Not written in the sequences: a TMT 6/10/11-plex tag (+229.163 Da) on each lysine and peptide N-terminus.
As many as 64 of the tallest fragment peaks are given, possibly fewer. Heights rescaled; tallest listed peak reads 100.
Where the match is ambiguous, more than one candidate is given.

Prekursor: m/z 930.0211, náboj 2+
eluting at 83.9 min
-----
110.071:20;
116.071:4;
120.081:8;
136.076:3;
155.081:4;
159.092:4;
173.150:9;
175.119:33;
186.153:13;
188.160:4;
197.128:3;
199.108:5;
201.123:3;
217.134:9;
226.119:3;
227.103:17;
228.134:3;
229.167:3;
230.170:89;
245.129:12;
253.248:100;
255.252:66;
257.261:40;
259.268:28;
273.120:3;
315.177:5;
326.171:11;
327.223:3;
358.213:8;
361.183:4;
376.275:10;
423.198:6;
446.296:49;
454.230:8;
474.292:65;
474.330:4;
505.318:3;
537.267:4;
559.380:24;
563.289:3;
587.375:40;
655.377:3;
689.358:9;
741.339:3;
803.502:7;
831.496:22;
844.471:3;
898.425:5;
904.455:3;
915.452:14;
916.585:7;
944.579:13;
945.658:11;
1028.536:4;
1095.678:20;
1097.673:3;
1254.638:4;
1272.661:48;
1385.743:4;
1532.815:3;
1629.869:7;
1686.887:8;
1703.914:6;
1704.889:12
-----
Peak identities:
* 175.119 = y1
* 361.183 = y3
* 689.358 = y6
* 915.452 = y8
* 1028.536 = y9
* 1272.661 = y11
* 1385.743 = y12
* 1532.815 = y13
* 327.223 = b1
* 474.292 = b2
* 587.375 = b3
* 831.496 = b5
* 944.579 = b6
* 273.120 = y2-NH3
* 898.425 = y8-NH3
* 1254.638 = y11-H2O
* 446.296 = a2
* 559.380 = a3
* 803.502 = a5
* 916.585 = a6
* 326.171 = internal PEV
* 358.213 = internal FLP
* 454.230 = internal PEVQ
* 120.081 = immonium F
* 230.170 = whole tag
Sequence: PFLPFLPEVQTADR
Posterior probability: 0.99
Modifications: only the fixed ones
Precursor error: +4.6 ppm
Matched intensity: 51%
Measured neutral mass: 1858.028 Da

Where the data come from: The sample comes from Lathyrus oleraceus subsp. oleraceus. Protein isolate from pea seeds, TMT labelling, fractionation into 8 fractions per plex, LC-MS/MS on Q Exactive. Sample conditions: material: seed protein isolate. enzyme=trypsin. Measurements were performed with Q Exactive as the instrument.